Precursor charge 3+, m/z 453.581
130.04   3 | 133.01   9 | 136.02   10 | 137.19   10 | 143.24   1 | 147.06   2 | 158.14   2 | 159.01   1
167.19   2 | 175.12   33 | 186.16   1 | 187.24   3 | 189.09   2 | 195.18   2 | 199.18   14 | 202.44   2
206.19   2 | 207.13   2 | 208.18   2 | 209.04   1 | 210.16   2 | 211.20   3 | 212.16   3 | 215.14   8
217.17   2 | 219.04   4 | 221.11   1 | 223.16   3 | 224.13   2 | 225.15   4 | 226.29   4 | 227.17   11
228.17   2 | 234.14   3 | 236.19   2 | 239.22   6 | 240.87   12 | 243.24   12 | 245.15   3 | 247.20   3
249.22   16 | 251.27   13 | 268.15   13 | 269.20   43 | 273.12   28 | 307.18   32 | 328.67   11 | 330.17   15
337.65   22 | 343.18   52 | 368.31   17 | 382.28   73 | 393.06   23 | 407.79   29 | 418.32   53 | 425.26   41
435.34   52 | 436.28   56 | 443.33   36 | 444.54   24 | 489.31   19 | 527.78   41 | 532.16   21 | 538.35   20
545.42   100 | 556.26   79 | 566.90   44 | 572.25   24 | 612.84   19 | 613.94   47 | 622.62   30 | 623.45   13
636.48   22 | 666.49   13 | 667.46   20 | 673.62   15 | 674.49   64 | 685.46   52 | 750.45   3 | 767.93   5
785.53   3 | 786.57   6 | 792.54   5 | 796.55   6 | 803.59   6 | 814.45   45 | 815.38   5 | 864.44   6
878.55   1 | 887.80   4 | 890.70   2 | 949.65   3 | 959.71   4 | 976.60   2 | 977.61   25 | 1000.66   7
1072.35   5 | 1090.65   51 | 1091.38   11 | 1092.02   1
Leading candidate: LISELEEYIK[Label:13C(6)15N(2)]N
Match confidence: 99%
Not ruled out: nothing close
PTMs: a heavy SILAC label on K10 | Monoisotopic mass: 1357.7220 Da | Explained intensity: 48% | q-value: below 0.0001
Peak labels: 133.01 y_1, 136.02 imm. Y, 199.18 a_2, 227.17 b_2, 251.27 y_2-H2O, 269.20 y_2, 337.65 y_5++, 343.18 b_6++, 382.28 y_3, 407.79 b_7++, 443.33 b_4, 489.31 b_8++, 538.35 b_5-H2O, 545.42 y_4, 566.90 y_9++, 613.94 b_10++, 667.46 b_6-H2O, 674.49 y_5, 685.46 b_6, 796.55 b_7-H2O, 803.59 y_6, 814.45 b_7, 815.38 b_7 M+1, 977.61 b_8, 1090.65 b_9

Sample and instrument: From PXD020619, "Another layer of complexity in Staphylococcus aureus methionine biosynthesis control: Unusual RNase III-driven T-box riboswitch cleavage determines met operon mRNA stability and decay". Organism(s): Staphylococcus aureus subsp. aureus str. Newman. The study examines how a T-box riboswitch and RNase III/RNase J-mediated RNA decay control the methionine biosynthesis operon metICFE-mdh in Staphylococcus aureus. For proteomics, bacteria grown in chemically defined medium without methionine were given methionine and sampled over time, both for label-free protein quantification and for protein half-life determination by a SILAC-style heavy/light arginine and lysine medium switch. Sample details: strain: Newman; material: cells; medium: chemically defined medium without methionine; treatment: methionine addition after methionine deprivation; dose: 10 mM methionine. For digestion, trypsin was used. Fragment m/z values are accurate only to about 0.5.